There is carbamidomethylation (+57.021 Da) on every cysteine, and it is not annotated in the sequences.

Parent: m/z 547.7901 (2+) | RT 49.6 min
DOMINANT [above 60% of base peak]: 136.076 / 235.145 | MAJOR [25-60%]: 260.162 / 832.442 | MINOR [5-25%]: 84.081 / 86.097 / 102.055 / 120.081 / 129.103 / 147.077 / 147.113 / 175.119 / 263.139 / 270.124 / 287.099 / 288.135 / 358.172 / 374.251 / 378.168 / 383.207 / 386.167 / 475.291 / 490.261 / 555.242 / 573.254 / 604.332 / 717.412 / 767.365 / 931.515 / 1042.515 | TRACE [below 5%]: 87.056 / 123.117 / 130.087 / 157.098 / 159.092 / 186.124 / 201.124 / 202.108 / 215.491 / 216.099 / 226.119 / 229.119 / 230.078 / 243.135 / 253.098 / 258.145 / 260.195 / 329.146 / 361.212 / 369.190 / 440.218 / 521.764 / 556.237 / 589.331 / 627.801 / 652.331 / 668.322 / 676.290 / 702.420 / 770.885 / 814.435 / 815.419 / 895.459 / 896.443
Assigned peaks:
- 136.076: immonium Y
- 235.145: a2+
- 832.442: y7+
- 86.097: immonium L/I
- 129.103: y1-H2O+
- 263.139: b2+
- 147.113: y1+
- 604.332: y5+
- 717.412: y6+
- 931.515: y8+
- 378.168: b3+
- 84.081: immonium K-NH3
- 102.055: immonium E
- 475.291: y4+
- 130.087: y1-NH3+
- 216.099: int. NT
- 87.056: immonium N
- 201.124: int. DL-CO
- 814.435: y7-H2O+
- 260.195: y2+
- 243.135: int. LE
- 229.119: int. DL
- 815.419: y7-NH3+
Peptide matches:
- YVDLENTIK (high)
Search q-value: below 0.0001 | Source protein: ATP synthase subunit beta, chloroplastic (atpB, D1J7B4) | Measured neutral mass: 1093.566 Da | Order taken from the database: N6-T7

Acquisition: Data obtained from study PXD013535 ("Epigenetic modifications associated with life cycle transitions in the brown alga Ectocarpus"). This sample is of Ectocarpus siliculosus origin. Sample details: strain: Ec32; material: histones from isolated nuclei; extract: acid-extracted histones, SDS-PAGE gel band, protease digest. Cleavage enzyme: trypsin. Spectra were acquired by HCD fragmentation; the instrument was Q Exactive HF-X.